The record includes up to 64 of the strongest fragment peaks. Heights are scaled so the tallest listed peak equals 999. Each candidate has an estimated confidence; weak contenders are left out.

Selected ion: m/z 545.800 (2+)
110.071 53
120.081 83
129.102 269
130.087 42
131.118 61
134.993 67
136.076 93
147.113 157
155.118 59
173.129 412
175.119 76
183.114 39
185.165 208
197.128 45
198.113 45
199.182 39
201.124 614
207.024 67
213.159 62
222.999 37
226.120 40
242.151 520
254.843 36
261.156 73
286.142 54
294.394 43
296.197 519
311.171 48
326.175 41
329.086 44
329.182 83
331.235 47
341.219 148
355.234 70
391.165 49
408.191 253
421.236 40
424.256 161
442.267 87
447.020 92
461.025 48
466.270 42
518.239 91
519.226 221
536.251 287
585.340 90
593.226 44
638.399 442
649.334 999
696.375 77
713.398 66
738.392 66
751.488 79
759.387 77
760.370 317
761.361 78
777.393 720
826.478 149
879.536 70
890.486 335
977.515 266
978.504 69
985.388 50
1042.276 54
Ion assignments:
y1 +K	147.11
y2 +N	261.16
y3 +M(ox)	408.19
y4 +Q	536.25
y5 +L	649.33
y6 +Q	777.39
y7 +I	890.49
y8 +S	977.52
b2 +LS	201.12
b4 +IQ	442.27
y1-18	129.10
y1-17	130.09
y3-17	391.17
y4-18	518.24
y4-17	519.23
y5-64	585.34
y6-64	713.40
y6-17	760.37
y7-64	826.48
b2-18	183.11
b3-18	296.20
b4-18	424.26
a2	173.13
int(IQ)	242.15
int(SIQ-18)	311.17
int(SIQ)	329.18
int(IQL)	355.23
Ranked matches:
  LSIQLQM(ox)NK 0.99
Intensity explained: 71%
Source protein: Sentrin-specific protease 6 (SENP6, Q9GZR1)
Position in protein: 517-525
Taxon: Homo sapiens
Order not fixed by the main ion series: none

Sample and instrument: The sample analysed here came from Homo sapiens. The sample was digested using trypsin. Tandem mass spectra were obtained by HCD.